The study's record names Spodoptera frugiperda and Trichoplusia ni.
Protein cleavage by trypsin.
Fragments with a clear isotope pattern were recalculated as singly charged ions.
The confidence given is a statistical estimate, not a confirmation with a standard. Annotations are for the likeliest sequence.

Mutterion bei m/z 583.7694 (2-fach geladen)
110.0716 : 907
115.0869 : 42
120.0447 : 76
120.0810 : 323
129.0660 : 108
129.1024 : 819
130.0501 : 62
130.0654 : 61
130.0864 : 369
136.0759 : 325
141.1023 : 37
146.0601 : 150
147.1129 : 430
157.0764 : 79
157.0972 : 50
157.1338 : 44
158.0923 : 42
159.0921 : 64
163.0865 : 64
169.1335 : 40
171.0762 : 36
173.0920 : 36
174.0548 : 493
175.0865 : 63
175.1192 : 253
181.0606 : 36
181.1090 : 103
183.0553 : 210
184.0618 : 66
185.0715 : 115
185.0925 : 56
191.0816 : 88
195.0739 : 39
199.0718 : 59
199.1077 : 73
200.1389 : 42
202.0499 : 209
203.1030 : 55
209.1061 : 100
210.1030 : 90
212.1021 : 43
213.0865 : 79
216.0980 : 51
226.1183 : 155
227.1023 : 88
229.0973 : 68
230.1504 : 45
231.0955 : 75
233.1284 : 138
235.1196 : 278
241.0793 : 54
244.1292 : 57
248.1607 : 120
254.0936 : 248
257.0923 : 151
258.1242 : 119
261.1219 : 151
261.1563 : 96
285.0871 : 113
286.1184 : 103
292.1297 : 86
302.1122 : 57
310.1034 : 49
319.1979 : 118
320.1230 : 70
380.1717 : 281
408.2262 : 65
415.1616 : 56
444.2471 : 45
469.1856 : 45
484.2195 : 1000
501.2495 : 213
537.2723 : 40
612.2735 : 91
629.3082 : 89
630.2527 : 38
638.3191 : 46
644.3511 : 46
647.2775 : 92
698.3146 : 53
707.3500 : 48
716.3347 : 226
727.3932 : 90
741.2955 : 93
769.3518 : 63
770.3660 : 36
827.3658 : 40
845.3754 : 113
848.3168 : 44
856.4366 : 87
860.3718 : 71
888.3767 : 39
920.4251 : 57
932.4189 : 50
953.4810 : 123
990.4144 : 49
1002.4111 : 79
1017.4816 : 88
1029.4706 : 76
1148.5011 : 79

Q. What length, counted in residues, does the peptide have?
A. 9 residues in total.

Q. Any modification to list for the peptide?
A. No, there is none to report.

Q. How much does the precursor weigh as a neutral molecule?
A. The value is 1165.524 Da, the product of (m/z − 1.00728) and 2.

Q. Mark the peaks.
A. y1 (147.1129), y2 (261.1563), y3 (408.2262), y4 (537.2723), y5 (638.3191), y6 (769.3518), y7 (932.4189), y8 (1029.4706), b2 (235.1196), y1-H2O (129.1024), y1-NH3 (130.0864), y2-NH3 (244.1292), b3-H2O (380.1717), b6-H2O (741.2955), b7-H2O (888.3767), b8-H2O (1002.4111), H immonium (110.0716), F immonium (120.0810), Y immonium (136.0759)

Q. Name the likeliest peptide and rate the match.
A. HPYMTEFNK, 99%

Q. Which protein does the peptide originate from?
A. E3 SUMO-protein ligase NSE2 (LOC118282271, A0A2H1VD27, Spodoptera frugiperda), residues 96 to 104.

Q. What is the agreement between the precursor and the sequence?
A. Error +1.4 ppm vs. calculated m/z 583.7686.